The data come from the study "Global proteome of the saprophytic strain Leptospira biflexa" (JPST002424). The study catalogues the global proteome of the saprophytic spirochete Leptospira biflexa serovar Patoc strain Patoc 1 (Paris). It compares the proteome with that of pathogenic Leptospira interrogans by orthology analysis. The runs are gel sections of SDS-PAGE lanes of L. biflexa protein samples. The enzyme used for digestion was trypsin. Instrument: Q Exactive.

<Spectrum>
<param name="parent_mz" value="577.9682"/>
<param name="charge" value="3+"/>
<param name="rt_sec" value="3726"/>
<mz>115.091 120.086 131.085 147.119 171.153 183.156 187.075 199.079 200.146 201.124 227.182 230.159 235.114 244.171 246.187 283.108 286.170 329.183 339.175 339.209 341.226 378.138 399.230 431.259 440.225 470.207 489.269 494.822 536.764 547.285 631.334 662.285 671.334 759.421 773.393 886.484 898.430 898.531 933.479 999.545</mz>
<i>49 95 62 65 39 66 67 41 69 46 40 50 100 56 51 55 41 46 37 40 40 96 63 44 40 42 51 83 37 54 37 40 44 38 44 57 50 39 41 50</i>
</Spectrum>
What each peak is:
imm F: 120.086
y1: 147.119
a2: 235.114
y2: 244.171
b3: 378.138
b6: 662.285
y7: 773.393
y8: 886.484
y9: 999.545
Proposed peptide: FDDNAVAIIDDKGNPK
Confidence: 90%
Mods: none; Formula: C75H118N20O27; Monoisotopic mass: 1730.8475 Da; Mass error: +20.3 ppm; Share of listed intensity explained: 29%; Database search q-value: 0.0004; Measured neutral mass: 1730.883 Da